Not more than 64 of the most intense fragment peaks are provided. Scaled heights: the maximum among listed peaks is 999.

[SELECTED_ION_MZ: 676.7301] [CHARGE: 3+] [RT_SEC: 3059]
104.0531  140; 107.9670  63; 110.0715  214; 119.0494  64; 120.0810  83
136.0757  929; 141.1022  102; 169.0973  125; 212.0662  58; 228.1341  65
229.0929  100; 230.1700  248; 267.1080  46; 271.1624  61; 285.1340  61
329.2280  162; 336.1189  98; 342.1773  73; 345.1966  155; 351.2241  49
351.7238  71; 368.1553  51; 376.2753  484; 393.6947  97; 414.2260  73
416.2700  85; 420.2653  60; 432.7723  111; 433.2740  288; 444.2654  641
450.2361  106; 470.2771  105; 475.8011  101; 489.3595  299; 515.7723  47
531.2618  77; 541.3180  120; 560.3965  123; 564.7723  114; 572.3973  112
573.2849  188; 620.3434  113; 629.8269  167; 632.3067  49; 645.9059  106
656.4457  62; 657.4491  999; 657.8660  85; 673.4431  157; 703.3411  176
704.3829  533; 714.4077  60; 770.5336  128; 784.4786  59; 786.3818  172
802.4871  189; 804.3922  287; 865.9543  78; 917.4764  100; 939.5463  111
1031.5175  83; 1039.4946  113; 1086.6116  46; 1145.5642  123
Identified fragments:
ion	m/z
y1 +K(+229.16)	376.28
y2 +I	489.36
y3 +A	560.40
y4 +P	657.45
y4^2+	329.23
y5 +L	770.53
b3 +(+229.16)-AN(+0.98)D	531.26
b4 +T	632.31
b5 +A	703.34
b6 +T	804.39
b7 +I	917.48
b8 +N	1031.52
b9 +N	1145.56
b6-18	786.38
INN internal	342.18
cleaved tag	230.17
Best hit: (+229.16)-AN(+0.98)DTATINNLLPAIK(+229.16) (95%)
PTMs: a TMT 6/10/11-plex tag on the N-terminus, deamidation on N2 and a TMT 6/10/11-plex tag on K15
Calculated mass: 2027.1669 Da
Matched intensity: 35%
Bonds covered: 12 of 14
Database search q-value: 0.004
Residues the ladder does not order: A1-D3

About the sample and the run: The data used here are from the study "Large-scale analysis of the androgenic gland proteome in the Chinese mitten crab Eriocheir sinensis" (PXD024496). Source organism: Eriocheir sinensis. Androgenic glands ground in liquid nitrogen, sonicated in lysis buffer, proteins digested; peptides likely fractionated and analysed by LC-MS/MS on a Q Exactive HF. Protease for the digest: trypsin. Mass spectrometer: Q Exactive HF. Fragmentation method: HCD.